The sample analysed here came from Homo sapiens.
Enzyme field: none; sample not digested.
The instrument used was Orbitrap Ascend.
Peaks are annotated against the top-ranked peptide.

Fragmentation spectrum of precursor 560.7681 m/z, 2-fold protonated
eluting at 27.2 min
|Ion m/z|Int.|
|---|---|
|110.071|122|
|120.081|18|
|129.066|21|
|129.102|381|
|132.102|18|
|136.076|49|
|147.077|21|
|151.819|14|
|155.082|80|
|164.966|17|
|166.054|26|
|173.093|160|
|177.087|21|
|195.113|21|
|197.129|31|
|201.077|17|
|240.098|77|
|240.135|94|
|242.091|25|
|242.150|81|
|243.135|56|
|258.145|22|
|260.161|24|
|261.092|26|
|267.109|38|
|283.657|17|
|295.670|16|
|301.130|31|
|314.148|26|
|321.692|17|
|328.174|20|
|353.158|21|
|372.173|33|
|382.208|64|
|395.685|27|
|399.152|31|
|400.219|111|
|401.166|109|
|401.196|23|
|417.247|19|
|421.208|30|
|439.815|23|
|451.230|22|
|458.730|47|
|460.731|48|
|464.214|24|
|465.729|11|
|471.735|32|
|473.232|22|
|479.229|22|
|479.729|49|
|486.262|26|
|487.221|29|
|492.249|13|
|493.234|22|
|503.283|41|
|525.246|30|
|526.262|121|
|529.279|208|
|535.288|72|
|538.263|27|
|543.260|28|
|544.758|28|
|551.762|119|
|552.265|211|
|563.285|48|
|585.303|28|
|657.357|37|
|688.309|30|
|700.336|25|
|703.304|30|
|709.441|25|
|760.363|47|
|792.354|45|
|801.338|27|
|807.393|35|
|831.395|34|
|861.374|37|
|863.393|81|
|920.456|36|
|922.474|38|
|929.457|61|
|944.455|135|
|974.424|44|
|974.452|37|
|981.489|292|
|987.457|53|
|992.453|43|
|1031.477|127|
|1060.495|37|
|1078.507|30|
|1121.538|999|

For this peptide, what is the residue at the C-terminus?
Alanine, symbol A.

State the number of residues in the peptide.
Number of residues: 10.

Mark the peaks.
177.087 y2; 314.148 y3; 585.303 y6; 700.336 y7; 863.393 y8; 258.145 b2; 421.208 b3; 807.393 b7; 944.455 b8; 1031.477 b9; 353.158 y4-H2O; 974.424 y9-H2O; 240.135 b2-H2O; 395.685 b7-NH3 2+; 464.214 b8-NH3 2+; 551.762 parent-H2O 2+; 110.071 immonium H; 136.076 immonium Y

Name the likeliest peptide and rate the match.
KEYDTLGHSA
Confidence: firm, 99%
Next best: nothing close

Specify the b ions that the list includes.
b2, b3, b7, b8 and b9.

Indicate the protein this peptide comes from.
DnaJ homolog subfamily B member 9 (DNAJB9, Q9UBS3), residues 84 to 93.